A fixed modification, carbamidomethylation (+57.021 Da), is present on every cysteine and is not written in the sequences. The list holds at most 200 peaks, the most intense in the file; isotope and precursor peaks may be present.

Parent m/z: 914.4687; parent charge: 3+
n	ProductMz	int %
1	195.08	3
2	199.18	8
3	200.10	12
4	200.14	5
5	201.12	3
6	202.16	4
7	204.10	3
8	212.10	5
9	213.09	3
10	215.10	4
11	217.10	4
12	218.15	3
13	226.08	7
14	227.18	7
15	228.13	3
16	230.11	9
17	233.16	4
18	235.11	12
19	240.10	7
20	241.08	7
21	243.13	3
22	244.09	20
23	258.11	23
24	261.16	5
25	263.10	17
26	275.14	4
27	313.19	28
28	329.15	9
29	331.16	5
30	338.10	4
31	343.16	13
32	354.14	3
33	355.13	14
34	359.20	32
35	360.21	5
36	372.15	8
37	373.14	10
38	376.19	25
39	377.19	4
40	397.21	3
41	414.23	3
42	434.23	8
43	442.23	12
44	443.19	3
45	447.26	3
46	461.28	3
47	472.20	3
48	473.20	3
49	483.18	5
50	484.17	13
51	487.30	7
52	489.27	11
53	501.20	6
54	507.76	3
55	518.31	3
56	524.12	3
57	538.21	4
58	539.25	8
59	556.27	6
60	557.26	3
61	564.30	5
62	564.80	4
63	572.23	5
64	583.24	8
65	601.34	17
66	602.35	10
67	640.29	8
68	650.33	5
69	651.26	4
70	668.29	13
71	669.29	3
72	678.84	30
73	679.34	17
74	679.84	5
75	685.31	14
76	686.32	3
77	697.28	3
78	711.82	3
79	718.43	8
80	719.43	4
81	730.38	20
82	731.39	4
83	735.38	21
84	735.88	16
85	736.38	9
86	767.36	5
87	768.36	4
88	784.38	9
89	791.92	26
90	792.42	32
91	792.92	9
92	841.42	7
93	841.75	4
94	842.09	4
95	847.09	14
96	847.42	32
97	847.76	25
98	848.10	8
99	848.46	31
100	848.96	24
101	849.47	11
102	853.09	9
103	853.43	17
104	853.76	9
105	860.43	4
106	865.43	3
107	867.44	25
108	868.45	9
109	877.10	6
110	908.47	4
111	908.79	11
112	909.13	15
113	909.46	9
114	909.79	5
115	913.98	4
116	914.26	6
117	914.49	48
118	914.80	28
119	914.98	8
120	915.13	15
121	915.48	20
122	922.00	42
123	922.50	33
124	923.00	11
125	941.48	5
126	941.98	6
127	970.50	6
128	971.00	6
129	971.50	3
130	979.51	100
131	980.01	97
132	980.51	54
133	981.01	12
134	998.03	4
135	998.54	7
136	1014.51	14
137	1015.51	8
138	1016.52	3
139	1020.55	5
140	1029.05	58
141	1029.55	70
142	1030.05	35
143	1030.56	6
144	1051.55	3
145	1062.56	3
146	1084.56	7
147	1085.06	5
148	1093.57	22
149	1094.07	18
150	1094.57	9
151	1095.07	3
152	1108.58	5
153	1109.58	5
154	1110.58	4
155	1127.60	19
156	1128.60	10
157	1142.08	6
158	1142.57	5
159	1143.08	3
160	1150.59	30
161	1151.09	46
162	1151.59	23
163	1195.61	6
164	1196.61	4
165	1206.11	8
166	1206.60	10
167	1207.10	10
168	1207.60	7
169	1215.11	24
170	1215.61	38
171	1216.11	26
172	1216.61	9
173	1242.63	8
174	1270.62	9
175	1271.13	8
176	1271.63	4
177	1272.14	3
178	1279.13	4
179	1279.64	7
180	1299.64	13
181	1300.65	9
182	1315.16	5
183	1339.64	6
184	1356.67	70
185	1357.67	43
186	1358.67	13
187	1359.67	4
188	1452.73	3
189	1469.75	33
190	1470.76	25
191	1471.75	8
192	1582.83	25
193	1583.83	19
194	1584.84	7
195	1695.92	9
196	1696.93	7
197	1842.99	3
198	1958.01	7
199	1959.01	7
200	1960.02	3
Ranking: {"LAQENEVDFILLGGDLFHENKPSR": 0.99}
Formula: C122H189N33O39 | Theoretical neutral mass: 2740.3820 Da | Backbone bonds with an ion: 20 of 23 | Protein's organism: Homo sapiens | Precursor neutral mass: 2740.384 Da | Residues whose order the peaks leave open: L1-A2, P22-R24
Interpreted peaks:
199.18	int(IL-CO)
200.10	int(AQ)
215.10	int(VD)
226.08	int(EN-H2O)
227.18	int(IL)
228.13	int(LGG)
230.11	int(QE-CO)
233.16	int(FI-CO)
235.11	int(DF-CO)
240.10	int(QE-H2O)
244.09	int(EN)
258.11	int(QE)
261.16	int(FI)
263.10	int(DF)
313.19	b3
329.15	int(AQE)
343.16	int(NEV)
354.14	int(QEN-H2O)
355.13	int(ENE-H2O)
359.20	y3
360.21	y3 isotope
372.15	int(QEN)
373.14	int(ENE)
376.19	int(DFI)
377.19	int(DFI) isotope
414.23	a4
434.23	y7(2+)
442.23	b4
443.19	int(AQEN)
472.20	int(ENEV)
487.30	y4
489.27	int(DFIL)
501.20	int(QENE)
507.76	y8(2+)
539.25	b5-NH3
556.27	b5
564.30	y9(2+)
564.80	y9(2+) isotope
601.34	y5
602.35	y5 isotope
650.33	y11(2+)
668.29	b6-NH3
669.29	b6-NH3 isotope
678.84	y12(2+)
679.34	y12(2+) isotope
679.84	y12(2+) 2nd isotope
685.31	b6
686.32	b6 isotope
730.38	y6
731.39	y6 isotope
735.38	y13(2+)
735.88	y13(2+) isotope
736.38	y13(2+) 2nd isotope
767.36	b7-NH3
768.36	b7-NH3 isotope
784.38	b7
791.92	y14(2+)
792.42	y14(2+) isotope
792.92	y14(2+) 2nd isotope
848.46	y15(2+)
848.96	y15(2+) isotope
849.47	y15(2+) 2nd isotope
853.09	y22(3+)
853.43	y22(3+) isotope
853.76	y22(3+) 2nd isotope
867.44	y7
868.45	y7 isotope
908.47	parent-H2O(3+)
908.79	parent-NH3(3+)
909.13	parent-NH3(3+) isotope
909.46	parent-NH3(3+) 2nd isotope
909.79	parent-NH3(3+) 3rd isotope
922.00	y16(2+)
922.50	y16(2+) isotope
923.00	y16(2+) 2nd isotope
970.50	y17-H2O(2+)
971.00	y17-H2O(2+) isotope
971.50	y17-H2O(2+) 2nd isotope
979.51	y17(2+)
980.01	y17(2+) isotope
980.51	y17(2+) 2nd isotope
981.01	y17(2+) 3rd isotope
1014.51	y8
1015.51	y8 isotope
1016.52	y8 2nd isotope
1029.05	y18(2+)
1029.55	y18(2+) isotope
1030.05	y18(2+) 2nd isotope
1030.56	y18(2+) 3rd isotope
1084.56	y19-H2O(2+)
1085.06	y19-H2O(2+) isotope
1093.57	y19(2+)
1094.07	y19(2+) isotope
1094.57	y19(2+) 2nd isotope
1095.07	y19(2+) 3rd isotope
1127.60	y9
1128.60	y9 isotope
1142.08	y20-NH3(2+)
1150.59	y20(2+)
1151.09	y20(2+) isotope
1151.59	y20(2+) 2nd isotope
1206.11	y21-H2O(2+)
1206.60	y21-H2O(2+) isotope
1207.10	y21-H2O(2+) 2nd isotope
1207.60	y21-H2O(2+) 3rd isotope
1215.11	y21(2+)
1215.61	y21(2+) isotope
1216.11	y21(2+) 2nd isotope
1216.61	y21(2+) 3rd isotope
1242.63	y10
1270.62	y22-NH3(2+)
1271.13	y22-NH3(2+) isotope
1271.63	y22-NH3(2+) 2nd isotope
1272.14	y22-NH3(2+) 3rd isotope
1279.13	y22(2+)
1279.64	y22(2+) isotope
1299.64	y11
1300.65	y11 isotope
1339.64	y12-NH3
1356.67	y12
1357.67	y12 isotope
1358.67	y12 2nd isotope
1359.67	y12 3rd isotope
1452.73	y13-NH3
1469.75	y13
1470.76	y13 isotope
1471.75	y13 2nd isotope
1582.83	y14
1583.83	y14 isotope
1584.84	y14 2nd isotope
1695.92	y15
1696.93	y15 isotope
1842.99	y16
1958.01	y17
1959.01	y17 isotope
1960.02	y17 2nd isotope

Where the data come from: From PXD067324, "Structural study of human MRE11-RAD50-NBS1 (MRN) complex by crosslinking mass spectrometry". Species of origin: Homo sapiens. Crosslinking mass spectrometry of purified recombinant human MRE11-RAD50-NBS1 (MRN) complex bound to DNA in the presence of ATM, to support cryo-EM structural models of DNA end sensing. One crosslinked gel sample was injected twice with two stepped collision energy settings. Sample details: material: purified recombinant MRN complex with ATM and DNA; strain: Expi293F (expression host); treatment: BS3 crosslinking with 80 bp dsDNA, ATP and ATM; extract: in-gel trypsin digest. The peptides result from digestion with trypsin. MS instrument: Orbitrap Exploris 480. The software merged each recognised isotope cluster into one peak at charge 1.